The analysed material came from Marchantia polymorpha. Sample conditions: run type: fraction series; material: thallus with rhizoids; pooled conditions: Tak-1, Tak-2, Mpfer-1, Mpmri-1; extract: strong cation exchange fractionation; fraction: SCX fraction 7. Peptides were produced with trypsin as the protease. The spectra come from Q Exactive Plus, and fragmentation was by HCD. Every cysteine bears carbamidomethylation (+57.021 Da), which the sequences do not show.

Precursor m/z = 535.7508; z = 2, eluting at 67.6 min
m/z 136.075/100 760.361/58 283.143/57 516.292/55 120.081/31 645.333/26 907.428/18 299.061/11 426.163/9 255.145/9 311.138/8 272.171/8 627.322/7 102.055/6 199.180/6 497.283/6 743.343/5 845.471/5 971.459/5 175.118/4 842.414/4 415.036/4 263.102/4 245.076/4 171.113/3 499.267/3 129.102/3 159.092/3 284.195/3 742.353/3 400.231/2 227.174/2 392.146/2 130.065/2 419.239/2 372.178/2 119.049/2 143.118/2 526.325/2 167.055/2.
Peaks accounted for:
m/z 175.118: y1 +R
m/z 272.171: y2 +P
m/z 419.239: y3 +F
m/z 516.292: y4 +P
m/z 645.333: y5 +E
m/z 760.361: y6 +D
m/z 907.428: y7 +F
m/z 311.138: b2 +YF
m/z 426.163: b3 +D
m/z 255.145: y2-NH3
m/z 499.267: y4-NH3
m/z 627.322: y5-H2O
m/z 742.353: y6-H2O
m/z 283.143: a2
m/z 245.076: int DE
m/z 263.102: int FD
m/z 392.146: int FDE
m/z 102.055: Imm-E
m/z 120.081: Imm-F
m/z 136.075: Imm-Y
Candidate: YFDEPFPR (0.99)
Formula: C52H67N11O14
Share of listed intensity explained: 85%
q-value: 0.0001
Precursor neutral mass: 1069.487 Da